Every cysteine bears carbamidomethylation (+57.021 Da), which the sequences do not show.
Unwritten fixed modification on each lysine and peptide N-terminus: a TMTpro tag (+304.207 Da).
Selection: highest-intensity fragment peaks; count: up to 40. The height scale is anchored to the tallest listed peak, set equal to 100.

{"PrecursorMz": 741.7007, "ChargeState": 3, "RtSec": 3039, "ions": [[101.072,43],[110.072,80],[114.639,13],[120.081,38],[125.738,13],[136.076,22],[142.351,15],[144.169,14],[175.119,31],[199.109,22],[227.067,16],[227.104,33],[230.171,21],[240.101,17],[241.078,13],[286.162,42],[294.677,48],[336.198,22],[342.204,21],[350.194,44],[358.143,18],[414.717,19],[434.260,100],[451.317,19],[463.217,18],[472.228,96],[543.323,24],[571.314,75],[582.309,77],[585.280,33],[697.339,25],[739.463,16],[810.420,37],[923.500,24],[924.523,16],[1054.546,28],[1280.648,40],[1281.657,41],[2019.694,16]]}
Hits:
1) EHQEDPEMLIDLMYR, 99%
Modifications: only the fixed ones | Formula: C90[13C]7H152N22[15N]2O31S2 | Calculated mass: 2222.0672 Da | Precursor error: +5.9 ppm | Intensity explained: 77% | Cleavages seen: 11 of 14 | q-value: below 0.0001 | Protein's organism: Mus musculus | Stretches of unproven order: P6-E7, L12-Y14
Peak annotations:
101.072  immonium Q
110.072  immonium H
136.076  immonium Y
175.119  y1
199.109  int. PE-CO
227.104  int. PE
286.162  b2^2
342.204  int. LID
350.194  b3^2
358.143  int. PEM
414.717  b4^2
434.260  b1
463.217  b5-H2O^2
472.228  b5^2
543.323  a2
571.314  b2
582.309  y4
585.280  b7^2
697.339  y5
810.420  y6
923.500  y7
1054.546  y8
1280.648  y10
1281.657  y10 isotope

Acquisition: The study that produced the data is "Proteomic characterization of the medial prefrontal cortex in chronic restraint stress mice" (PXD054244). The sample was prepared from Mus musculus. Sample conditions: material: medial prefrontal cortex. Proteins were cut into peptides with trypsin. What were the spectra measured on? Orbitrap Fusion Lumos.